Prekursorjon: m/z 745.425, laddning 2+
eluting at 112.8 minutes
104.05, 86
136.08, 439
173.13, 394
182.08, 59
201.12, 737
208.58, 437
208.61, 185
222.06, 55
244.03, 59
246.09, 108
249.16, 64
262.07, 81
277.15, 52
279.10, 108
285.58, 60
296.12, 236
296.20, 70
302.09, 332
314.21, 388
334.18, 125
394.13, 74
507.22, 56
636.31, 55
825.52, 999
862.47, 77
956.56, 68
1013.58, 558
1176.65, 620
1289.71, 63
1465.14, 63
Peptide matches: {"SLIYGMPVLLVER": "very likely"}
Elemental formula: C69H116N16O18S | Matched intensity: 68% | Bonds covered: 5 of 12 | Protein match: 2-succinylbenzoate--CoA ligase (menE, A0A3Q8CTN8) | Residues: 209-221
Annotation: 825.52 [y7], 956.56 [y8], 1013.58 [y9], 1176.65 [y10], 201.12 [b2], 314.21 [b3], 296.20 [b3-H2O], 173.13 [a2], 277.15 [internal-IY], 334.18 [internal-IYG], 104.05 [Imm-M], 136.08 [Imm-Y]

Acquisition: Conditions of this sample: organism: Liquorilactobacillus hordei; strain: TMW 1.1822; material: whole culture cells; treatment: none (single culture); time: 10 hour; medium: water kefir medium. Protein digestion was performed with trypsin. The mass spectrometer used was Q Exactive HF, with HCD as the fragmentation method.